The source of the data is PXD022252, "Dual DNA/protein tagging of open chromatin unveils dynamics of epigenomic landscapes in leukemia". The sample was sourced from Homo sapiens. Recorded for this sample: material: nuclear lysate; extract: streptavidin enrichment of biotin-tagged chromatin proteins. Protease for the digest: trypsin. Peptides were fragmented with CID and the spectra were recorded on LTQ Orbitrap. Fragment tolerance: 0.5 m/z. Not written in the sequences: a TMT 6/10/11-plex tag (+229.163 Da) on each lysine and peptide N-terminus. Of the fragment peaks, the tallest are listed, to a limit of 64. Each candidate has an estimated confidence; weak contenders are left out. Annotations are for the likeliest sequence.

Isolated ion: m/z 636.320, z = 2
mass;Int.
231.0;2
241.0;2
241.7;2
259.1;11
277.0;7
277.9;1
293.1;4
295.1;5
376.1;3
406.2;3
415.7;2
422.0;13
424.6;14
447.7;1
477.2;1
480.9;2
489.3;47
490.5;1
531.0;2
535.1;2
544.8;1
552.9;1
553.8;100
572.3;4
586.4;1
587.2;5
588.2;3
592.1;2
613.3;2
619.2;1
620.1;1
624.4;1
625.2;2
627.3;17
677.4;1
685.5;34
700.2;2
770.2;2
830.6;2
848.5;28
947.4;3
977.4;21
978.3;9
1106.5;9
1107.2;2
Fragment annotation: 295.1: y2, 587.2: y4, 700.2: y5, 572.3: b4, 685.5: b5, 848.5: b6, 977.4: b7, 1106.5: b8, 277.0: y2-H2O, 627.3: parent-H2O++, 978.3: b7 13C
Candidate peptides: {"AAAEIYEEF": "99%"}
Chemical formula: C56[13C]4H87N10[15N]O19; Matched intensity: 37%; Backbone bonds with an ion: 5 of 8; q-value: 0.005; Source protein: U2 snRNP-associated SURP motif-containing protein (U2SURP, O15042); Taxon: Homo sapiens; Precursor neutral mass: 1270.625 Da